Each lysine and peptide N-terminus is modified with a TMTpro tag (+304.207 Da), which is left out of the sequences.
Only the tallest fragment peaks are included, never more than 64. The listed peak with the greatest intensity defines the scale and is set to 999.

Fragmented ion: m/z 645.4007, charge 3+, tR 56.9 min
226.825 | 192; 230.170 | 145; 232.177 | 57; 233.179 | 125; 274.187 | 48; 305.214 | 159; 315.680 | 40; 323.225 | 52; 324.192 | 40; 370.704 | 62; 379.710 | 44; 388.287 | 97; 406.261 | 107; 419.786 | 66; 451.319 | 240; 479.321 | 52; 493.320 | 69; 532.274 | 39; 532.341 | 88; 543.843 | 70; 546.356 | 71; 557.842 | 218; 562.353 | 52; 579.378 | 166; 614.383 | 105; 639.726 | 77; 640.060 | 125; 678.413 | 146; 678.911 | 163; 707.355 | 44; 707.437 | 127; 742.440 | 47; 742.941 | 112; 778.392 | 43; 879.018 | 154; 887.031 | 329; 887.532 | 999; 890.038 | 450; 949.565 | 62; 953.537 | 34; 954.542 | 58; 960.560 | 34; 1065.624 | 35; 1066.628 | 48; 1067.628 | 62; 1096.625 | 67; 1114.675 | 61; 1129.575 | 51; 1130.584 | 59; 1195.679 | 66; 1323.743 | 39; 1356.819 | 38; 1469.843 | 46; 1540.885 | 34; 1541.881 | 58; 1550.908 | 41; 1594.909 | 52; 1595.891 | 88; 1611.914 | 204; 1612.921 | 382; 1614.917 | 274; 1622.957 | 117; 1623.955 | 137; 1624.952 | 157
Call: TKFELQQK 0.99
Mods: only the fixed ones
Chemical formula: C70[13C]21H151N15[15N]6O23
Calculated mass: 1933.1818 Da
Error: -0.8 ppm
Matched intensity: 27%
Bond coverage: 7 of 7
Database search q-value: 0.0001
Protein match: Putative exonuclease (Bd3140, Q6MIL5)
Position in protein: 34-41
Protein's organism: Bdellovibrio bacteriovorus
Assigned peaks: y1 = 451.319; b4++ = 557.842; y2 = 579.378; b6++ 13C = 678.911; tag ion = 305.214; b6++ = 678.413; y3 = 707.437; parent-NH3+++ 13C = 640.060; b1 = 406.261; b5++ = 614.383; parent-NH3+++ = 639.726; b3++ = 493.320; y6 = 1096.625; b2++ = 419.786; y5 = 949.565; b4 = 1114.675; y2-NH3 = 562.353; b7++ = 742.440

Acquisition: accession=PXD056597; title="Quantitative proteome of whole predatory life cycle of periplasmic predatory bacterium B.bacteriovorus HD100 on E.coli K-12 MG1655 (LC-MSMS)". This one is from Bdellovibrio bacteriovorus HD100. The sample: strain: HD100 and K-12 MG1655; material: cell pellet; genotype: wild type; medium: Ca/HEPES buffer. Enzyme: trypsin. The instrument in this experiment was Orbitrap Fusion Lumos.